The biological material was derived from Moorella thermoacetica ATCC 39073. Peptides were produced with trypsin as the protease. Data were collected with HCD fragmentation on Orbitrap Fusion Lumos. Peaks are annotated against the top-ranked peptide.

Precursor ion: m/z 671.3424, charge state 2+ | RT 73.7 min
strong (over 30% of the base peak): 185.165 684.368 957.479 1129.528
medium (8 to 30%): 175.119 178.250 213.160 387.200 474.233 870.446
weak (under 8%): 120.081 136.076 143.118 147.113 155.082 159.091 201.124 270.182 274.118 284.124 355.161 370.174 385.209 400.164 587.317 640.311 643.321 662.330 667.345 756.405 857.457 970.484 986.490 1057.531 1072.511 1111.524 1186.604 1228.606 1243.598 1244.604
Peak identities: y(1) 175.119 | y(3) 387.200 | y(4) 474.233 | y(5) 587.317 | y(6) 684.368 | y(7) 870.446 | y(8) 957.479 | y(9) 1072.511 | y(10) 1129.528 | y(11) 1228.606 | b(2) 213.160 | b(3) 270.182 | b(4) 385.209 | y(3)-NH3 370.174 | y(6)-NH3 667.345 | y(10)-H2O 1111.524 | b(6)-H2O 640.311 | a(2) 185.165 | int. LS 201.124 | int. SW 274.118 | Imm-W 159.091
Best candidate: LVGDSWPLSPDR (near certain)
Calculated monoisotopic mass: 1340.6725 Da
Precursor mass error: -1.7 ppm
Share of listed intensity explained: 79%
Bonds covered: 10 of 11
Protein: S-methyl-5-thioribose kinase (mtnK, A0A1J5JLA0)
Observed mass: 1340.670 Da